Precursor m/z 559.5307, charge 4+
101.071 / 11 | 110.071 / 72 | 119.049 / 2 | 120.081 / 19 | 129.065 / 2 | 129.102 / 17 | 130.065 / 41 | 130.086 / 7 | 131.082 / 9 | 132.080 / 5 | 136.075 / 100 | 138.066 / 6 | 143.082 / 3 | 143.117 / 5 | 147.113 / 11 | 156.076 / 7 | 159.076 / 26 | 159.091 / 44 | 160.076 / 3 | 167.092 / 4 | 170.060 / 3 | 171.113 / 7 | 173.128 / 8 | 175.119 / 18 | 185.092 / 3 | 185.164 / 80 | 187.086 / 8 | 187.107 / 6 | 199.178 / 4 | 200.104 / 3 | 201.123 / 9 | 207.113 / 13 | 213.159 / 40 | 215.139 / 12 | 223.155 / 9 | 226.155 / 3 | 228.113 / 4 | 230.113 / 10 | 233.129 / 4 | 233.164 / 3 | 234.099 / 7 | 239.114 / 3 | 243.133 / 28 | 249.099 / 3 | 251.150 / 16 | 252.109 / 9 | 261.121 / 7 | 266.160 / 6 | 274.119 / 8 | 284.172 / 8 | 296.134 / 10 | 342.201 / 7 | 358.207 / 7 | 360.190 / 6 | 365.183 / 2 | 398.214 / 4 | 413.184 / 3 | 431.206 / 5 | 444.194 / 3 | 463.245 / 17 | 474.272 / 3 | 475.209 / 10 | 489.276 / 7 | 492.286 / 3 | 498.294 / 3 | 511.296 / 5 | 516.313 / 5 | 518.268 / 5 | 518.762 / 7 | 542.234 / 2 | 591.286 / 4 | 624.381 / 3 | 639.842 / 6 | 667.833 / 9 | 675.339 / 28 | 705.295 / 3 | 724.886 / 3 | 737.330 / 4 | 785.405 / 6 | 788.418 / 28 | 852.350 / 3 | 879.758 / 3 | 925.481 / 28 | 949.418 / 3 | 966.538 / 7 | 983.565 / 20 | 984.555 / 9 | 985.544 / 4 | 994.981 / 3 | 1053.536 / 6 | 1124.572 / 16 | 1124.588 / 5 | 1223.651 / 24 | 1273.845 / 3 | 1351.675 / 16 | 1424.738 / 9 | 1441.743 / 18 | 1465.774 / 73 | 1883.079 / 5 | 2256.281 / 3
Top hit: TGAYSWGAYGTHPYVLLNHK, probability 99%
Mods: none
Elemental formula: C105H147N27O28
Calculated monoisotopic mass: 2234.0909 Da
Bond coverage: 11 of 19
Order taken from the database: T1-G2, Y4-W6, G7-A8, G10-H12, P13-V15
Peak labels:
* 110.071 = H immonium
* 129.102 = y1-H2O
* 130.086 = y1-NH3
* 131.082 = a2
* 136.075 = Y immonium
* 147.113 = y1
* 159.076 = b2
* 159.091 = W immonium
* 230.113 = b3
* 266.160 = y2-H2O
* 284.172 = y2
* 296.134 = int. GTH
* 360.190 = int. PYV
* 398.214 = y3
* 492.286 = y8++
* 511.296 = y4
* 624.381 = y5
* 639.842 = y11++
* 705.295 = b7-H2O
* 785.405 = y14++
* 966.538 = y8-NH3
* 983.565 = y8
* 994.981 = y17-NH3++
* 1424.738 = y12-NH3
* 1441.743 = y12

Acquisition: The proteins were cleaved with trypsin. Instrument = Q Exactive. Note that fragments of known charge are reported as if singly charged.